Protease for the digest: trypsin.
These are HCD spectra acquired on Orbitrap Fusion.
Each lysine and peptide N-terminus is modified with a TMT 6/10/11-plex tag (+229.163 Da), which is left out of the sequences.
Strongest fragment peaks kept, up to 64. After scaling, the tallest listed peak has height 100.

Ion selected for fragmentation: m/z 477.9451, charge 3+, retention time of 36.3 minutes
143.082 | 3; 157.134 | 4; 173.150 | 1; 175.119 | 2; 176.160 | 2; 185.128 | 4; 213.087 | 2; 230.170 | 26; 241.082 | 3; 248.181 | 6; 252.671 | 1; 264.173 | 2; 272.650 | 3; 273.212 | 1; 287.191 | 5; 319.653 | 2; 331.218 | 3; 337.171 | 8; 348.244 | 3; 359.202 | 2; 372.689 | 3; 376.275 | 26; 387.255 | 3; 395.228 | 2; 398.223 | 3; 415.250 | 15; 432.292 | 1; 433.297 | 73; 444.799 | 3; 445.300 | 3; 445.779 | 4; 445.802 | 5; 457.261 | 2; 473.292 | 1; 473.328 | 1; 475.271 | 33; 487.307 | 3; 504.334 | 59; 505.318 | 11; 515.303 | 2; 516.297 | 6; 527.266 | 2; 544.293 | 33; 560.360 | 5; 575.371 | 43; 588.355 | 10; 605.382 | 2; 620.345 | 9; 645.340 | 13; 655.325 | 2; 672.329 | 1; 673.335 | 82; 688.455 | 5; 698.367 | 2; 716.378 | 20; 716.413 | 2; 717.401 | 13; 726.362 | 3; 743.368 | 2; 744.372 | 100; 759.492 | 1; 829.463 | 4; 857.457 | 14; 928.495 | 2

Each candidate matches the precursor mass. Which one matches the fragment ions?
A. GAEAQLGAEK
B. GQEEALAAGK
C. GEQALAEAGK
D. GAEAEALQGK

Choice B (GQEEALAAGK).

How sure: high
Marked peaks: {"internal AA": 143.082, "internal AL-CO": 157.134, "internal AL": 185.128, "tag ion": 230.170, "y3++": 252.671, "b1+": 287.191, "y1+": 376.275, "a2+": 387.255, "b2-NH3+": 398.223, "b2+": 415.250, "y2+": 433.297, "y3-NH3+": 487.307, "y3+": 504.334, "a3+": 516.297, "b3-NH3+": 527.266, "b3+": 544.293, "y4+": 575.371, "a4+": 645.340, "b4-H2O+": 655.325, "b4+": 673.335, "y5+": 688.455, "a5+": 716.378, "parent++": 716.413, "b5-H2O+": 726.362, "b5+": 744.372, "y6+": 759.492, "a6+": 829.463, "b6+": 857.457, "b7+": 928.495}